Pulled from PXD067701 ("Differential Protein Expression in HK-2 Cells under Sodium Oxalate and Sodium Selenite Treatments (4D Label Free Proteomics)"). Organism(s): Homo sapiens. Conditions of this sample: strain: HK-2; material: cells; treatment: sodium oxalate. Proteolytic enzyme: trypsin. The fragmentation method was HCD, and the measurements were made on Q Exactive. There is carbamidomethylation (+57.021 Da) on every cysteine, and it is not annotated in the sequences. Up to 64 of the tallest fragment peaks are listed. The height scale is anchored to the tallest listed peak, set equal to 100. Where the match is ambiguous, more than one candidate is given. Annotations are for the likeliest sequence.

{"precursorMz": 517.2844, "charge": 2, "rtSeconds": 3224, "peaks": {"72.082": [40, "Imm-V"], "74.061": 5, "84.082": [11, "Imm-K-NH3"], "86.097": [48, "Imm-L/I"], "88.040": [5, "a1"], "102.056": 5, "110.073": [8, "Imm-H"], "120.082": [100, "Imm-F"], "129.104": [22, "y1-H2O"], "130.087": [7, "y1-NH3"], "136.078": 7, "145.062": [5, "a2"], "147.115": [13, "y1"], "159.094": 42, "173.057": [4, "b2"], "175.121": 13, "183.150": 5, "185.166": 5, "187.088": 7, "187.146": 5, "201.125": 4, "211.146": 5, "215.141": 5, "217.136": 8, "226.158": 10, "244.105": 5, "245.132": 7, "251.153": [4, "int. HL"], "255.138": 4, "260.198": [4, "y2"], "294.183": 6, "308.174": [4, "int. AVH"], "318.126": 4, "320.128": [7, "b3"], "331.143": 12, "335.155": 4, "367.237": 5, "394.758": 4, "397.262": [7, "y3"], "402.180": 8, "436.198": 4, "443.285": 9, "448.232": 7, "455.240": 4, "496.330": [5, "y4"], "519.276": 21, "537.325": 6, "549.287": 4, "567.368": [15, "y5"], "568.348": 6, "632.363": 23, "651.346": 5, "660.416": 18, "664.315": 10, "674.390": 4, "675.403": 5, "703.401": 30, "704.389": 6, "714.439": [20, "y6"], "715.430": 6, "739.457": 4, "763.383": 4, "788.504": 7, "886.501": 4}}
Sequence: DGFFAVHLK, probability 95%
PTMs: none
Formula: C50H72N12O12
Mass error: +14.5 ppm
Matched intensity: 47%
Backbone bonds with an ion: 7 of 8
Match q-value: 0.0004
Protein match: Unconventional myosin-Ib (MYO1B, O43795)
Location: 1044-1052
Protein's organism: Homo sapiens
Neutral mass: 1032.554 Da
Residues the ladder does not order: D1-G2